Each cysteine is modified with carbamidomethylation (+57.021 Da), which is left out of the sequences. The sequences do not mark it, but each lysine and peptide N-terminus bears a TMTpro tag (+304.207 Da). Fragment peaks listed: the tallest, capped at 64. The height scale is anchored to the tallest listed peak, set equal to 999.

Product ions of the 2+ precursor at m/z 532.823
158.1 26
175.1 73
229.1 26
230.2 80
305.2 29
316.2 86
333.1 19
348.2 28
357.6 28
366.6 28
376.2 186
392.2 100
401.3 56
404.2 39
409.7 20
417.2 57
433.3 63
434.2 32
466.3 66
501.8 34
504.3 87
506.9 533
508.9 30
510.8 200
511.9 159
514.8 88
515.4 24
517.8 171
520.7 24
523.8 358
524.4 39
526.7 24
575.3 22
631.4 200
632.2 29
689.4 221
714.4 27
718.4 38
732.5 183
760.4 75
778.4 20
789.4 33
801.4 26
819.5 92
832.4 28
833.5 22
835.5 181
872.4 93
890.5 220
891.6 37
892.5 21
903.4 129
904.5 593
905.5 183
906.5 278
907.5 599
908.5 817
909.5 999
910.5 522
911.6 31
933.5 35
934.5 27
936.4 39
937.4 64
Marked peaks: y1 +R at 175.1, y3 +SA at 333.1, y7 at 689.4, b1 +A at 376.2, b2 +G at 433.3, b4 +VV at 631.4, b5 +T at 732.5, b6 +S at 819.5, b7 +A at 890.5, y1-17 at 158.1, y2-17 at 229.1, y3-17 at 316.2, y4-17 at 417.2, b5-18 at 714.4, b6-18 at 801.4, b7-18 at 872.4, a1 at 348.2, a3 at 504.3, precursor-18^2+ at 523.8, b4 isotope at 632.2, b7 isotope at 891.6
Peptide candidates: {"AGVVTSAR": 0.99}
Modified residues: only the fixed ones
Elemental formula: C39[13C]7H82N12[15N]2O14
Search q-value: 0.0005
Order taken from the database: none

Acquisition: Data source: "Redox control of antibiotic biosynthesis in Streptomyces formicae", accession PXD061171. The sample was prepared from Streptomyces formicae. Experimental condition: material: whole-cell biomass; medium: SFM agar; time: 5 days growth. Digestion protease: trypsin. The measurements used Orbitrap Eclipse as the mass spectrometer and CID for fragmentation. Fragments were measured at unit resolution, so match them within 0.5 m/z.